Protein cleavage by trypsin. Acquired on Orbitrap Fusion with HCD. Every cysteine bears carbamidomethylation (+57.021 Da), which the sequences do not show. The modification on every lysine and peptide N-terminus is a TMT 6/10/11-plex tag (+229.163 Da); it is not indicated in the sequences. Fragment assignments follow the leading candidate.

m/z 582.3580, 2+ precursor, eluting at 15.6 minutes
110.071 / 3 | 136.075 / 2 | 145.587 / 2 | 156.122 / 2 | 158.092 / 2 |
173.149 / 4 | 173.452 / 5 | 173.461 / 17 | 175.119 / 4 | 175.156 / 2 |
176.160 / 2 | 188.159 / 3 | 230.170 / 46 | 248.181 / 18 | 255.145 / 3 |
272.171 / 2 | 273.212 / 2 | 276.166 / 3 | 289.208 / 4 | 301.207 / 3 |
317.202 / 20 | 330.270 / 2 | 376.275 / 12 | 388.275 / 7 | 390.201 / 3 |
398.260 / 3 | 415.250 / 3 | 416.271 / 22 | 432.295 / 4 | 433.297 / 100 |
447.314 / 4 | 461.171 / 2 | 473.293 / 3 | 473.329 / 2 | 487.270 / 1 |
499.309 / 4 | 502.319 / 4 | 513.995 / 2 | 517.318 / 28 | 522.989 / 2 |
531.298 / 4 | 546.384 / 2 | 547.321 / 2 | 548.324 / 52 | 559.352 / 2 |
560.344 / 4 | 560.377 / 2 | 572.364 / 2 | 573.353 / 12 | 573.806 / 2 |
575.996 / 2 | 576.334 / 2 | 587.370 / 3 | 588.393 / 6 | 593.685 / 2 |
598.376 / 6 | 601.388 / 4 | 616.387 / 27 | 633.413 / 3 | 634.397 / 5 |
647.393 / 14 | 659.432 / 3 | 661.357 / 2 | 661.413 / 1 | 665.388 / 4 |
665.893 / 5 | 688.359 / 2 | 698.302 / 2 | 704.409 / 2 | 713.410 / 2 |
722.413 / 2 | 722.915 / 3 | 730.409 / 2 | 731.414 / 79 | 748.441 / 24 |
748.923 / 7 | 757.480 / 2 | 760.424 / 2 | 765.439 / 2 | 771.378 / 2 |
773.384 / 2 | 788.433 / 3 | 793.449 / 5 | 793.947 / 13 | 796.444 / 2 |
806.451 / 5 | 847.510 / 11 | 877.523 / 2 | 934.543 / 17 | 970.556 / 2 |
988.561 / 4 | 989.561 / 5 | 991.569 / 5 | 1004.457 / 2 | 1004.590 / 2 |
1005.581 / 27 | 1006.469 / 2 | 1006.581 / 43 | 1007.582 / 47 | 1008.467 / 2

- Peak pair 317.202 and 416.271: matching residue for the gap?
  Difference 99.069, in line with valine (V) (residue mass 99.068).

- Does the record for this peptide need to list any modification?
  Yes, deamidation on N5.

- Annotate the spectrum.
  {"376.275": "y1", "433.297": "y2", "548.324": "y3", "647.393": "y4", "748.441": "y5", "847.510": "y6", "317.202": "b1", "416.271": "b2", "517.318": "b3", "616.387": "b4", "731.414": "b5", "788.433": "b6", "531.298": "y3-NH3", "415.250": "y6-H2O^2", "398.260": "b2-H2O", "499.309": "b3-H2O", "598.376": "b4-H2O", "713.410": "b5-H2O", "289.208": "a1", "388.275": "a2", "588.393": "a4", "573.353": "parent-H2O^2", "230.170": "whole tag"}

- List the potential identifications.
  SVTVN[Deamidated]GK (0.99)